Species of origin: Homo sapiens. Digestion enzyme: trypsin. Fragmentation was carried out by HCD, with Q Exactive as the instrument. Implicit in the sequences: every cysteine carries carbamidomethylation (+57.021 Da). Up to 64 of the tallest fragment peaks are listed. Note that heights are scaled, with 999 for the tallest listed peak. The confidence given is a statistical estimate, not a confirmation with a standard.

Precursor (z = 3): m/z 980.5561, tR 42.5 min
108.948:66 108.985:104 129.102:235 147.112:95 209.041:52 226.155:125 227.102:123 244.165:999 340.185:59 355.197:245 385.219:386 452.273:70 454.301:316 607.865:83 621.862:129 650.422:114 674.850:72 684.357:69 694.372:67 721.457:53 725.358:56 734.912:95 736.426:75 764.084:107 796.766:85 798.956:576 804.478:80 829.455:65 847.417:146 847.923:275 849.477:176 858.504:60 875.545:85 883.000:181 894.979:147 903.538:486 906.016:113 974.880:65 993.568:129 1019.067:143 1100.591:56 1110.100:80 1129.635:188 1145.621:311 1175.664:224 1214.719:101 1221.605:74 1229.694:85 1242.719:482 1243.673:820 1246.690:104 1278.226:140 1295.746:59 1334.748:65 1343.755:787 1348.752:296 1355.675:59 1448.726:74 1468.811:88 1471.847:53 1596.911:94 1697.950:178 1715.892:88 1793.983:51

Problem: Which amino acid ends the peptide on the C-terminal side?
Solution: It is lysine (K).

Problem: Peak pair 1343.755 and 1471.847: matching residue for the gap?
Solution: The spacing comes out at 128.092. That corresponds to lysine (K), residue mass 128.095.

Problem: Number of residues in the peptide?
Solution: Peptide length = 27 residues.

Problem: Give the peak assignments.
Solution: [(147.112, "y1"), (244.165, "y2"), (454.301, "y4"), (650.422, "y6"), (721.457, "y7"), (1175.664, "y11"), (1246.690, "y12"), (1343.755, "y13"), (1471.847, "y14"), (736.426, "y14++"), (1697.950, "y16"), (849.477, "y16++"), (906.016, "y17++"), (1019.067, "y19++"), (1229.694, "y23++"), (1278.226, "y24++"), (385.219, "b3"), (804.478, "b7"), (903.538, "b8"), (452.273, "b8++"), (1129.635, "b10"), (1242.719, "b11"), (621.862, "b11++"), (1468.811, "b13"), (734.912, "b13++"), (1596.911, "b14"), (798.956, "b14++"), (883.000, "b16++"), (1110.100, "b20++"), (1145.621, "b21++"), (1243.673, "b23++"), (1348.752, "b25++"), (129.102, "y1-H2O"), (226.155, "y2-H2O"), (875.545, "a8"), (1214.719, "a11"), (974.880, "precursor-NH3+++"), (227.102, "internal-EP"), (340.185, "internal-PEL"), (355.197, "internal-PEK"), (694.372, "internal-PELPEK")]

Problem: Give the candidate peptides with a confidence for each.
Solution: RVEPPPKVPELPEKPAPEEVAPVPIPK (0.99)

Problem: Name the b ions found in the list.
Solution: b3, b7, b8, b10, b11, b13, b14, b16, b20, b21, b23 and b25.

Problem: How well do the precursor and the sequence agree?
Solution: Referenced to the computed m/z of 980.5583, the error is -2.3 ppm.

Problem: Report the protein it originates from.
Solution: Titin (TTN, Q8WZ42), residues 10208 to 10234.

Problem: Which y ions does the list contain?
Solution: y1, y2, y4, y6, y7, y11, y12, y13, y14, y16, y17, y19, y23 and y24.